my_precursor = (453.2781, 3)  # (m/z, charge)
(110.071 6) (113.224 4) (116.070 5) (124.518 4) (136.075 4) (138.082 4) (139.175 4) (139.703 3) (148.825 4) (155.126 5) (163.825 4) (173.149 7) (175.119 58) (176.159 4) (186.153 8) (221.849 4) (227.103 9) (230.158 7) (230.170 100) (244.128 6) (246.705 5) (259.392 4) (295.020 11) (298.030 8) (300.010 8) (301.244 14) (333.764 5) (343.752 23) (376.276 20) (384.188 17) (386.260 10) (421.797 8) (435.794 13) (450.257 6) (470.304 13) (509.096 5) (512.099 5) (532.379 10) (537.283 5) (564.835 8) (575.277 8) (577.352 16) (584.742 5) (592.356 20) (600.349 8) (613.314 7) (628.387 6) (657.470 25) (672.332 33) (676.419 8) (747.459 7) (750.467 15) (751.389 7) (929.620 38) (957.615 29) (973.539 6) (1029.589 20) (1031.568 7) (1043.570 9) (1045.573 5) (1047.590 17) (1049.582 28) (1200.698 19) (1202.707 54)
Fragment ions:
mz,ion
175.119,y1
575.277,y5
672.332,y6
1029.589,y7
343.752,b2^2
435.794,b4^2
957.615,b5
592.356,b7^2
384.188,y3-NH3
470.304,b5-H2O^2
301.244,a1
929.620,a5
230.170,cleaved tag
Putative peptide: (tmt)-VK(tmt)PSSPER, 0.98
Modified residues: a TMT 6/10/11-plex tag on the N-terminus and a TMT 6/10/11-plex tag on K2; Calculated mass: 1356.8131 Da; Mass error: -0.5 ppm; Explained intensity: 46%; Bond coverage: 6 of 7; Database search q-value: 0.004; Protein match: Coatomer subunit epsilon (COPE, A0A8C0TIL2); Residues: 41-48; Precursor neutral mass: 1356.812 Da; Order not fixed by the main ion series: P6-E7

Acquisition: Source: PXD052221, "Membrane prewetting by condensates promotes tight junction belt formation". The sample under study is from Canis lupus familiaris. Protein cleavage by trypsin. These spectra were measured on Orbitrap Fusion Lumos.